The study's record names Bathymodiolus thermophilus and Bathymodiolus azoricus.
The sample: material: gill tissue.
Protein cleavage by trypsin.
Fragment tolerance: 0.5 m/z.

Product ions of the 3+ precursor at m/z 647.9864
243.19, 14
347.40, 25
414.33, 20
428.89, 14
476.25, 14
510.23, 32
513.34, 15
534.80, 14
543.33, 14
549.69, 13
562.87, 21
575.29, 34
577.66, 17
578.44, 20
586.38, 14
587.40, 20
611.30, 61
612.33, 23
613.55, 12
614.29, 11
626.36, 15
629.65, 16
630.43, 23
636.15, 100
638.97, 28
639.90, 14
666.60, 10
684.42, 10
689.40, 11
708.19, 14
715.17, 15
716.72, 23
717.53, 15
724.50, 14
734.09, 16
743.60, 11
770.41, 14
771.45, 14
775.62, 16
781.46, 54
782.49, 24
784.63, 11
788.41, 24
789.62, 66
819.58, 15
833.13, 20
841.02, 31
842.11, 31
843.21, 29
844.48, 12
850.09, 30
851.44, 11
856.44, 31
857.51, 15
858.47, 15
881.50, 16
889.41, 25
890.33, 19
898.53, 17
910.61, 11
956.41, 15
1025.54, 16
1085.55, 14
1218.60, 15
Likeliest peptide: M(ox)TNLVGGVEDEGITYSIK
Confidence in the match: 0.99
Mods: oxidation on M1; Precursor error: -1.4 ppm; Share of listed intensity explained: 36%; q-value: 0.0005; Measured neutral mass: 1940.937 Da
Peak annotations: 243.19 is y2-NH3, 476.25 is b4, 510.23 is y4, 513.34 is y9²⁺, 575.29 is b5, 611.30 is y5, 612.33 is y5+i, 614.29 is b6-H2O, 666.60 is b13²⁺, 684.42 is y13²⁺, 689.40 is b7, 724.50 is y6, 734.09 is y14²⁺, 770.41 is b8-H2O, 781.46 is y7, 782.49 is y7+i, 788.41 is b8, 789.62 is b15-H2O²⁺, 910.61 is y8, 1025.54 is y9, 1218.60 is b12